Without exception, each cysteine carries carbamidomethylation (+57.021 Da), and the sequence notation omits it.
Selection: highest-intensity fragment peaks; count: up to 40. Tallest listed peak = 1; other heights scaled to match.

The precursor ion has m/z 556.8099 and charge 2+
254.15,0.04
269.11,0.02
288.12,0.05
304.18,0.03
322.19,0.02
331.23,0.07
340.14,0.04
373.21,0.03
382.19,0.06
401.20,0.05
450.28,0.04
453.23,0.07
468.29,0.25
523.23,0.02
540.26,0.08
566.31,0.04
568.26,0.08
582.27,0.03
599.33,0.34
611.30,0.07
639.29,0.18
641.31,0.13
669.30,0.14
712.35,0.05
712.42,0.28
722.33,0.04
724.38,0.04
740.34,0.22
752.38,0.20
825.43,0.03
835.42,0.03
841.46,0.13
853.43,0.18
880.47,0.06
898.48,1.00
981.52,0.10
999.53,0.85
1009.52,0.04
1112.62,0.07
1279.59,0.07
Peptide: ITGEIMHALK
Est. probability: 0.99
Mass error: -0.6 ppm | Intensity explained: 71% | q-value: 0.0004 | Precursor neutral mass: 1111.605 Da | Residues whose order the peaks leave open: L9-K10
Ion assignments:
- 254.15: b(3)-18
- 269.11: MH internal
- 288.12: TGE internal
- 322.19: HAL internal
- 331.23: y(3)
- 340.14: MHA internal
- 373.21: a(4)
- 401.20: b(4)
- 450.28: y(4)-18
- 453.23: IMHA internal
- 468.29: y(4)
- 599.33: y(5)
- 712.42: y(6)
- 825.43: a(8)
- 835.42: b(8)-18
- 841.46: y(7)
- 853.43: b(8)
- 880.47: y(8)-18
- 898.48: y(8)
- 981.52: y(9)-18
- 999.53: y(9)
- 1112.62: prec

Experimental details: Taxonomy: Homo sapiens. The study examines how metabolic syndrome relates to restenosis after stenting in peripheral arterial disease, profiling the proteome and lysine 2-hydroxyisobutyrylation (Khib) in human femoral artery tissue. Whole-proteome and Khib-modified peptide analyses were performed on restenotic vessels from patients with and without metabolic syndrome. The peptides result from digestion with trypsin. The experiment used timsTOF Pro as its mass spectrometer. These are deconvoluted peaks, so an ion of higher charge, the precursor included, can appear at its 1+ m/z.